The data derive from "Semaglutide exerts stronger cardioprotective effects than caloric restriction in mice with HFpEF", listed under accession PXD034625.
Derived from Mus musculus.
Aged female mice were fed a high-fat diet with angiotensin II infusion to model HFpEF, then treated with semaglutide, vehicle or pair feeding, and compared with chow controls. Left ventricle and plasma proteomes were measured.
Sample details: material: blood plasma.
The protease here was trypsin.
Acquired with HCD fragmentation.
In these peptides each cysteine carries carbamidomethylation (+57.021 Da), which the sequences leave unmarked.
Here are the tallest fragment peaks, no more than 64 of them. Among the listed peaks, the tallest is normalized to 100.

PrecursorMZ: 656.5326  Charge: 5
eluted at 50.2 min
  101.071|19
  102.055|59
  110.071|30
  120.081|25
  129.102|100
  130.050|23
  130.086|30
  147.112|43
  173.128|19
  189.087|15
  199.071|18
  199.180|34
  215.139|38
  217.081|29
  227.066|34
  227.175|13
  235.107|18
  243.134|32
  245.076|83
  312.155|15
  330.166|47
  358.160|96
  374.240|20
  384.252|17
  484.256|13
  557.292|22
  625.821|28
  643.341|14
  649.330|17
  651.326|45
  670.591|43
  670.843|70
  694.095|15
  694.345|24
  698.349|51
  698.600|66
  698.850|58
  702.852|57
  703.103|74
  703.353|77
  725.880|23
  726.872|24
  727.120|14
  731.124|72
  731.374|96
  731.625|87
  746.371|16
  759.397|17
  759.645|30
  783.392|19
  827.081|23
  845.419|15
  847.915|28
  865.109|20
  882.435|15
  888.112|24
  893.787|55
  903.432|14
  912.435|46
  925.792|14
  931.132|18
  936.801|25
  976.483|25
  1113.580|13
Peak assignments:
147.112 y1
374.240 y3
643.341 y6
1113.580 y9
557.292 y9++
625.821 y10++
725.880 y12++
484.256 y12+++
783.392 y13++
847.915 y14++
912.435 y15++
976.483 y16++
651.326 y16+++
746.371 y19+++
827.081 y21+++
217.081 b2
330.166 b3
129.102 y1-H2O
130.086 y1-NH3
903.432 y15-H2O++
199.071 b2-H2O
312.155 b3-H2O
189.087 a2
358.160 internal LES(fo)
101.071 immonium Q
102.055 immonium E
110.071 immonium H
Call: SELLES(fo)LNKDAVKEEDSLHWQRPGDVQK
P(correct): 0.25
Other candidates: S(fo)ELLESLNKDAVKEEDSLHWQRPGDVQK (0.20); (fo)-SELLESLNKDAVKEEDSLHWQRPGDVQK (0.20); SELLESLNK(fo)DAVKEEDSLHWQRPGDVQK (0.10)